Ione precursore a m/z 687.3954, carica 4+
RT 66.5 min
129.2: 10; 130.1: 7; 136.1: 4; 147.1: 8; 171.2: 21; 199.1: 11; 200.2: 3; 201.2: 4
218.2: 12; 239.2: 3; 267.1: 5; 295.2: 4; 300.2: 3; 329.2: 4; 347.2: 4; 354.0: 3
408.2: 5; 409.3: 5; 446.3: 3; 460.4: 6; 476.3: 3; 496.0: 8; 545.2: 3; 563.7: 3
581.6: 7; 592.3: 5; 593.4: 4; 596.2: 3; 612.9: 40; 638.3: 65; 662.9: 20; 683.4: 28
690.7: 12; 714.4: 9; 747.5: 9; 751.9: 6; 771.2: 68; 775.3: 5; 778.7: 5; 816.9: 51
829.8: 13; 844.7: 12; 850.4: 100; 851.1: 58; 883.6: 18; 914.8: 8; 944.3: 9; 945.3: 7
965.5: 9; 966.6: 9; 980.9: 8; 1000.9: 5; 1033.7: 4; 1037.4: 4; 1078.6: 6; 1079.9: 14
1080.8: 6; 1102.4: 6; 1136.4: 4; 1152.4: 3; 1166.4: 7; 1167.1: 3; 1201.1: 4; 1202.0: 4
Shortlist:
1. VVTHGGRVLAVTAIRENLISALEEAK: 99%
Elemental formula: C120H208N36O37 | Calculated monoisotopic mass: 2745.5501 Da | Share of listed intensity explained: 49% | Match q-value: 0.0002 | Observed mass: 2745.552 Da | Residues whose order the peaks leave open: G5-L9, A10-V11, T12-L18, S20-A21
Annotation:
- y24+++, 850.4
- y22+++, 771.2
- y23+++, 816.9
- a2, 171.2
- y25+++, 883.6
- b21++, 1079.9
- y15++, 829.8
- y2, 218.2
- b2, 199.1
- y1-H2O, 129.2
- y7, 747.5
- b21-H2O+++ or b21-NH3+++, 714.4
- b18++, 944.3
- y1, 147.1
- y17++, 914.8
- b9++, 460.4
- b19++, 1000.9
- y3, 347.2
- b22++, 1136.4
- y5++, 295.2
- y2-NH3, 201.2
- y3-H2O, 329.2
- b3, 300.2

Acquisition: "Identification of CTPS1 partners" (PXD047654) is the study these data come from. Organism: Homo sapiens. Sample conditions: strain: HEK293T; material: cells; extract: GFP-Trap immunoprecipitate, on-bead tryptic digest. Protein digestion was performed with trypsin. Data were collected with HCD fragmentation on Orbitrap Fusion. The fragment scans are low resolution (about ±0.5 m/z).